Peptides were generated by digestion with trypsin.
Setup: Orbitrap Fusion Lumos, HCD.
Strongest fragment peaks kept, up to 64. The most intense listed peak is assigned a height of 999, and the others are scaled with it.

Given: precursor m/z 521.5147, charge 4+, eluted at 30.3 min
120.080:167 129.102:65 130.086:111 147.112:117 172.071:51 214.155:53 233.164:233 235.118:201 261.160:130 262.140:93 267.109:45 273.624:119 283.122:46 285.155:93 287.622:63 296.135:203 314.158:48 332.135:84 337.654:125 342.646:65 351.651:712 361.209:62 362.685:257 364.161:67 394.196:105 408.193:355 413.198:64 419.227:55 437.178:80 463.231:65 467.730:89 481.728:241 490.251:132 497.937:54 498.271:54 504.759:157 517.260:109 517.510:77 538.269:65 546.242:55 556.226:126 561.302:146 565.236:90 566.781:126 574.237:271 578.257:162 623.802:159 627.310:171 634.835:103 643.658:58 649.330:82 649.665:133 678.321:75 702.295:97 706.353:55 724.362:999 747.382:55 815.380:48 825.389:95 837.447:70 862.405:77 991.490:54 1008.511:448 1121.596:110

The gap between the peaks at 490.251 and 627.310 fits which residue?
Difference 137.059, in line with histidine (H) (residue mass 137.059).

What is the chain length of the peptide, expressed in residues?
18 amino acid residues.

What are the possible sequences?
HPDSHQLFIGNLPHEVDK - very high

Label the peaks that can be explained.
mz,ion
120.080,Imm-F
129.102,y1-H2O
130.086,y1-NH3
147.112,y1
172.071,int(GN)
233.164,int(LF-CO)
235.118,b2
261.160,int(LF)
262.140,y2
267.109,int(HE)
285.155,int(IGN)
287.622,b5²⁺
314.158,y5²⁺
332.135,b3-H2O
342.646,b6-H2O²⁺
351.651,b6²⁺
361.209,y3
362.685,y6²⁺
364.161,int(PHE)
408.193,b7²⁺
419.227,y7²⁺
437.178,b4
463.231,int(PHEV)
467.730,y8-NH3²⁺
481.728,b8²⁺
490.251,y4
504.759,y9²⁺
517.260,precursor-NH3⁴⁺
517.510,precursor-NH3⁴⁺+i
538.269,b9²⁺
546.242,a5
556.226,b5-H2O
561.302,y10²⁺
565.236,int(PDSHQ)
566.781,b10²⁺
574.237,b5
578.257,int(PHEVD)
623.802,b11²⁺
627.310,y5
634.835,y11²⁺
649.330,y17³⁺
649.665,y17³⁺+i
678.321,int(PDSHQL)
702.295,b6
706.353,y6-H2O
724.362,y6
815.380,b7
837.447,y7
991.490,y9-NH3
1008.511,y9
1121.596,y10

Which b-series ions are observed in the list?
b2, b4, b5, b6, b7, b8, b9, b10 and b11.